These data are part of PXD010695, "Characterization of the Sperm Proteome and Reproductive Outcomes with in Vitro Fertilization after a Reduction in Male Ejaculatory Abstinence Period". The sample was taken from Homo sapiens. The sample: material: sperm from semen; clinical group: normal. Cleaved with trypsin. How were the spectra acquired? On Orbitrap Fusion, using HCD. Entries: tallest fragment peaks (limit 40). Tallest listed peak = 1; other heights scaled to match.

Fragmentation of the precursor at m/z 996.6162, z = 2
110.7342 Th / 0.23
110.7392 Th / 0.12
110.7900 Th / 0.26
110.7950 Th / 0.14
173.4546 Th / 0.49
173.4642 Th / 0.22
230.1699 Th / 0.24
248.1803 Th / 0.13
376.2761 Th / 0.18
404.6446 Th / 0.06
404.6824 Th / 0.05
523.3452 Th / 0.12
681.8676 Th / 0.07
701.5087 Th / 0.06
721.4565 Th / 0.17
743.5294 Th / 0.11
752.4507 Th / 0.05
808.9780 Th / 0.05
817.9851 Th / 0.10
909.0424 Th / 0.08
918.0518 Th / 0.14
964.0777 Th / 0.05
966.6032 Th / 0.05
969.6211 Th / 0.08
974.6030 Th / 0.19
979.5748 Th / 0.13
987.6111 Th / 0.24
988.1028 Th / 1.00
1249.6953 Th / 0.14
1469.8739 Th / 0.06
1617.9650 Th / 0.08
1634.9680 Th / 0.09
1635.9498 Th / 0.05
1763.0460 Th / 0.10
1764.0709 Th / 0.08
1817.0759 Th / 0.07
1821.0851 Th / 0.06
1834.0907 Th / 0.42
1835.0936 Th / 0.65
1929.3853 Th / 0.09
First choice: (tmt)-K(tmt)RPETVATQFK(tmt) (prob. 99%)
PTMs: a TMT 6/10/11-plex tag on the N-terminus, a TMT 6/10/11-plex tag on K1 and a TMT 6/10/11-plex tag on K11; Molecular formula: C82[13C]12H157N20[15N]3O23; Monoisotopic mass: 1991.2136 Da; Mass error: +2.1 ppm; Explained intensity: 34%; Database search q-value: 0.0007; Observed mass: 1991.218 Da
Interpreted peaks: 376.2761 is y1, 523.3452 is y2, 752.4507 is y4, 1249.6953 is y9, 743.5294 is b2, 969.6211 is b4, 1469.8739 is b9, 808.9780 is b10^2, 987.6111 is parent-H2O^2, 988.1028 is parent-NH3^2, 230.1699 is cleaved tag